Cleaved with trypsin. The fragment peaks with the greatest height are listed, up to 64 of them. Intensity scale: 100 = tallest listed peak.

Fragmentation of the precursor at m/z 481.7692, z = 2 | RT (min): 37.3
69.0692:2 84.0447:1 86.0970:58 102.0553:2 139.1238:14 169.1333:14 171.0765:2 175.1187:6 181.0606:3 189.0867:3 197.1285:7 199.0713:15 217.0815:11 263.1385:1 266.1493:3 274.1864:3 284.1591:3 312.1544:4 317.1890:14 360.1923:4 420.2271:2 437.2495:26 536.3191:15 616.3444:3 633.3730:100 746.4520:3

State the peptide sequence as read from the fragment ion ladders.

Converting the precursor at m/z 481.7692 (2+) to neutral mass gives 961.524 Da.

y ladder from the C-terminus, baseline water + proton = 19.018:
y1 175.1187: +156.1009 = R
y2 274.1864: +99.0677 = V
y3 437.2495: +163.0631 = Y
y4 536.3191: +99.0696 = V
y5 633.3730: +97.0539 = P
y6 746.4520: +113.0790 = L/I
Taking the last y ion from MH+ leaves 216.08 = a gap, perhaps D + T, or E + S

From these steps alone: [216.08 Da]LPVYVR. Leu and Ile weigh the same, so both are written L.

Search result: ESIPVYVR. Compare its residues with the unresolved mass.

ES weighs 216.075, for the gap of 216.08.
Peptide mass: 961.523 Da (calculated).

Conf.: 0.99
Marked peaks: Imm-E-18 = 84.0447 | Imm-L/I = 86.0970 | a1 = 102.0553 | internal PV-28 = 169.1333 | y1 = 175.1187 | a2 = 189.0867 | internal PV = 197.1285 | b2-18 = 199.0713 | b2 = 217.0815 | internal VY = 263.1385 | y2 = 274.1864 | b3-18 = 312.1544 | y5^2+ = 317.1890 | internal PVY = 360.1923 | y3-17 = 420.2271 | y3 = 437.2495 | y4 = 536.3191 | y5-17 = 616.3444 | y5 = 633.3730 | y6 = 746.4520